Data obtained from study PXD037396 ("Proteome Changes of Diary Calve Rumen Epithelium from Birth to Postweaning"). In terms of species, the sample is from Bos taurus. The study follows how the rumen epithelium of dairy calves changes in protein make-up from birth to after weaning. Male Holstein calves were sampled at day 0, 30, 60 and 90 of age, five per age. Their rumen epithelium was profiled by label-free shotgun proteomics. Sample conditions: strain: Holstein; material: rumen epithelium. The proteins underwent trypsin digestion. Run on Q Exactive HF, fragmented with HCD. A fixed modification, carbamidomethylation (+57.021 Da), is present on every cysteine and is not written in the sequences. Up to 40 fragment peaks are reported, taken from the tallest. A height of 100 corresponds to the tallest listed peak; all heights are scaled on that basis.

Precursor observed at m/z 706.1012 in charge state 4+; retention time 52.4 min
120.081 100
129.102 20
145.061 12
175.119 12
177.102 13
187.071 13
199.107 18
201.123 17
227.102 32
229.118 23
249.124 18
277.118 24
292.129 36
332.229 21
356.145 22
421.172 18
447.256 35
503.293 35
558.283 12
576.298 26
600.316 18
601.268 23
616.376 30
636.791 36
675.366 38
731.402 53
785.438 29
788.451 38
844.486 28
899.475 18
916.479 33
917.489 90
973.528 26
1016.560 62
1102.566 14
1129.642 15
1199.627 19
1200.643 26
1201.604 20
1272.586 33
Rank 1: SGFEPASLKEEMGEEAIVELVEN(deam)GKK
Certainty: probable
Mods: deamidation on N23 | Elemental formula: C122H197N29O45S | Monoisotopic mass: 2820.3739 Da | Error: +0.6 ppm | Share of listed intensity explained: 50% | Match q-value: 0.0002 | Source protein: Myosin-9 (MYH9, F1MQ37) | Location: 39-64
Peak identities: 120.081 = Imm-F, 1016.560 = y9, 788.451 = y7, 675.366 = y6, 292.129 = b3, 447.256 = y4, 227.102 = internal EP, 576.298 = y5, 277.118 = internal FE, 229.118 = internal VE, 332.229 = y3, 129.102 = y1-H2O, 199.107 = internal EP-CO, 421.172 = b4, 249.124 = internal FE-CO, 201.123 = internal SL, 1129.642 = y10, 187.071 = internal GE, 558.283 = y5-H2O, 145.061 = b2